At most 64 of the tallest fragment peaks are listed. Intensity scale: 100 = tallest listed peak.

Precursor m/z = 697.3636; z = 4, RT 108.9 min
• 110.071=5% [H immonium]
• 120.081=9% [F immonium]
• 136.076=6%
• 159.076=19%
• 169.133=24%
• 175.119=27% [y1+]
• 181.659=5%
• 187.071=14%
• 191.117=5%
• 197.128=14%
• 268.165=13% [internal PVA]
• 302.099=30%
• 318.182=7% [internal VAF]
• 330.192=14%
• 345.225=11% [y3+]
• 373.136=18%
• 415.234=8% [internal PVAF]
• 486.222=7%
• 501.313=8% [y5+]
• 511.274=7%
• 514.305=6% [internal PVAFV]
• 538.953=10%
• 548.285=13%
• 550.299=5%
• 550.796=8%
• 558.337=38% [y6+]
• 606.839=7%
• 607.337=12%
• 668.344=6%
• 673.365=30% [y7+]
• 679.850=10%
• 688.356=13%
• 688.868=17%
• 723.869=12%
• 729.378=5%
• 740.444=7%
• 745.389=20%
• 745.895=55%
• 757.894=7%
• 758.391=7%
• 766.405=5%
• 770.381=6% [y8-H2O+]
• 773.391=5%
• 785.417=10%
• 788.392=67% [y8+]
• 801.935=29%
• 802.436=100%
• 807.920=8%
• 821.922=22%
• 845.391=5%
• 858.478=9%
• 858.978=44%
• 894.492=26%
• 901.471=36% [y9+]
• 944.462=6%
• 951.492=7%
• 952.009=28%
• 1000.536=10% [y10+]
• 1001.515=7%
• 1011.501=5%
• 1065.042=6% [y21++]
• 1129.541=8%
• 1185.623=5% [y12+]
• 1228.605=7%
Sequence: GSPVAFVVEGVHAHDVGQVLDDGGVAVR - good
Calculated monoisotopic mass: 2785.4147 Da; Explained intensity: 29%; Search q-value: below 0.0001; Source protein: Probable cysteine desulfurase (csd, P9WQ69); Residues: 341-368; Taxon: Mycobacterium tuberculosis; Observed mass: 2785.425 Da
Probable co-eluting peptide: DADALLNYLASRPEVIGDR [z=3] - 187.071 -> b2+, 302.099 -> b3+, 373.136 -> b4+, 486.222 -> b5+, 785.417 -> y7+

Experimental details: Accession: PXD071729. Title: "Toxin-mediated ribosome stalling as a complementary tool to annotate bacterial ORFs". Taxon: Mycobacterium tuberculosis H37Rv. Proteins were subjected to digestion with trypsin. The instrument used was Orbitrap Eclipse.